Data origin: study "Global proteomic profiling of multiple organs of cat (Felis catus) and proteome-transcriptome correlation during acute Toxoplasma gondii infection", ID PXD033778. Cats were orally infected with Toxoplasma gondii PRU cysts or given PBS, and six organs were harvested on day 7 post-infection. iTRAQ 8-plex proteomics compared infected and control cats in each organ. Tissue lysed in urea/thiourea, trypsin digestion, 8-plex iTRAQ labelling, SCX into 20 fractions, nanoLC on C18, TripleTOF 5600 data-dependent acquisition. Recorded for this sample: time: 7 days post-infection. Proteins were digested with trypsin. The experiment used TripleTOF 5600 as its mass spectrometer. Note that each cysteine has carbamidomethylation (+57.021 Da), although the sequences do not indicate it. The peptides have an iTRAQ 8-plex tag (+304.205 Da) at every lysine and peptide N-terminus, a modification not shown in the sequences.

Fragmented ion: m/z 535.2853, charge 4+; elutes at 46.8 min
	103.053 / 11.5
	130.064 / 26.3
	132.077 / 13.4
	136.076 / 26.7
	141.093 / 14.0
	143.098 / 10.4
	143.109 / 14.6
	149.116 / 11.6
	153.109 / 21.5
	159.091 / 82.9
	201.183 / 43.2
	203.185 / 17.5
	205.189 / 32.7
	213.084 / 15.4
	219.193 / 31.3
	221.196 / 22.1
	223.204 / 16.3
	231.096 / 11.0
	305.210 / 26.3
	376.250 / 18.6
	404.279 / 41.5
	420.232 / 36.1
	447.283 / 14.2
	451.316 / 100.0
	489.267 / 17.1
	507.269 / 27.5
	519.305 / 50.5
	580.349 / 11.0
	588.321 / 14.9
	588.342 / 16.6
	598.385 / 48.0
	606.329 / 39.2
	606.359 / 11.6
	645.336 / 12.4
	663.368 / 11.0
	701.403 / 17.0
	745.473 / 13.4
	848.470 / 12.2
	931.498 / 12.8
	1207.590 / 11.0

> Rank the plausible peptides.
1) VDSLETEEWFFK - 0.99

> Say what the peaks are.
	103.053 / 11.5 ?
	130.064 / 26.3 ?
	132.077 / 13.4 ?
	136.076 / 26.7 ?
	141.093 / 14.0 ?
	143.098 / 10.4 ?
	143.109 / 14.6 ?
	149.116 / 11.6 ?
	153.109 / 21.5 ?
	159.091 / 82.9 W immonium
	201.183 / 43.2 ?
	203.185 / 17.5 ?
	205.189 / 32.7 ?
	213.084 / 15.4 ET-H2O internal
	219.193 / 31.3 ?
	221.196 / 22.1 ?
	223.204 / 16.3 ?
	231.096 / 11.0 ET internal
	305.210 / 26.3 whole tag
	376.250 / 18.6 ?
	404.279 / 41.5 b1
	420.232 / 36.1 ?
	447.283 / 14.2 ?
	451.316 / 100.0 y1
	489.267 / 17.1 ?
	507.269 / 27.5 ?
	519.305 / 50.5 b2
	580.349 / 11.0 ?
	588.321 / 14.9 b3-H2O
	588.342 / 16.6 ?
	598.385 / 48.0 y2
	606.329 / 39.2 b3
	606.359 / 11.6 ?
	645.336 / 12.4 ?
	663.368 / 11.0 ?
	701.403 / 17.0 b4-H2O
	745.473 / 13.4 ?
	848.470 / 12.2 b5
	931.498 / 12.8 b6-H2O
	1207.590 / 11.0 b8

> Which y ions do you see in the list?
y1 and y2.

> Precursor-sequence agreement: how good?
m/z calculated: 535.2871. Resulting error: -3.4 ppm.

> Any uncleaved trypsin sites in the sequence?
Missed cleavages: none.

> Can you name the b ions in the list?
b1, b2, b3, b5 and b8.